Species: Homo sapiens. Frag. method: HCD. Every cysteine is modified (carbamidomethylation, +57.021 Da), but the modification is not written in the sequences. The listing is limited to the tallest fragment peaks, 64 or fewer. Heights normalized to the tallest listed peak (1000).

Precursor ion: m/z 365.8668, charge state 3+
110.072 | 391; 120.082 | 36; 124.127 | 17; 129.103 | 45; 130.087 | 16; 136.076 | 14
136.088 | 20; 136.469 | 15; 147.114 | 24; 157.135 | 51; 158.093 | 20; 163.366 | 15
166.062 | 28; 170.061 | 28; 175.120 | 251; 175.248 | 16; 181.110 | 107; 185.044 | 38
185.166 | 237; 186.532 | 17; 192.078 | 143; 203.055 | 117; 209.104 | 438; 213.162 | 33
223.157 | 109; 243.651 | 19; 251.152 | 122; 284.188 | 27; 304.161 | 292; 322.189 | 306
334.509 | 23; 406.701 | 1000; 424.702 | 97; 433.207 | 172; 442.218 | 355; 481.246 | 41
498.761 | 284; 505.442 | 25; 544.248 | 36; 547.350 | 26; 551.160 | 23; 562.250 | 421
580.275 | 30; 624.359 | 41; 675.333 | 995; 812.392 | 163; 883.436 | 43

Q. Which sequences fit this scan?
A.
#1 VLAHLEEER | almost certain, 99%

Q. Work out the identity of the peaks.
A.
y1	175.120
y2	304.161
y3	433.207
y4	562.250
y5	675.333
y6	812.392
y6++	406.701
y7	883.436
y7++	442.218
y8++	498.761
b2	213.162
y1-NH3	158.093
a2	185.166
internal AH-CO	181.110
internal AH	209.104
internal HL-CO	223.157
internal HL	251.152
internal LAH	322.189
immonium H	110.072